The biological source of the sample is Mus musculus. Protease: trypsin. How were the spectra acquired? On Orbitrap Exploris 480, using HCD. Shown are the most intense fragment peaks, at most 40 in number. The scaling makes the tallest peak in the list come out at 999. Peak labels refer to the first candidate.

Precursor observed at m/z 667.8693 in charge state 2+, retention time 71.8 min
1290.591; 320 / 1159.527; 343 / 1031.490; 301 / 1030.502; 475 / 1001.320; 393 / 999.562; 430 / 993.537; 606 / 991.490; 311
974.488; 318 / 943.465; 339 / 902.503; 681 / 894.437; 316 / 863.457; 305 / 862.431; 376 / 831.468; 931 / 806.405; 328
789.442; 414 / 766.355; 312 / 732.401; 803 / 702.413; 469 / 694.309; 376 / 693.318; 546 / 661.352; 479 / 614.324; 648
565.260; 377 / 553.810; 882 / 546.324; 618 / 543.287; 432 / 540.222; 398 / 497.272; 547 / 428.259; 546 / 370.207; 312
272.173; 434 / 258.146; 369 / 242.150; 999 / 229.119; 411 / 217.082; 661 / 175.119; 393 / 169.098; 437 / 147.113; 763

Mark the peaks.
553.81 = y10++, 147.11 = y1+, 546.32 = y5+, 993.54 = y9+, 497.27 = y9++, 661.35 = y6+, 789.44 = y7+, 229.12 = b2+, 974.49 = b9+

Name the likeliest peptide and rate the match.
LDLGFKDGQTIK
Confidence: 0.99
Alternatives: -

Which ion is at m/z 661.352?
The peak at m/z 661.352 is y6+: the last 6 residues (DGQTIK), charge 1+.

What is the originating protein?
Adaptin ear-binding coat-associated protein 2 (Necap2, Q9D1J1), residues 148 to 159.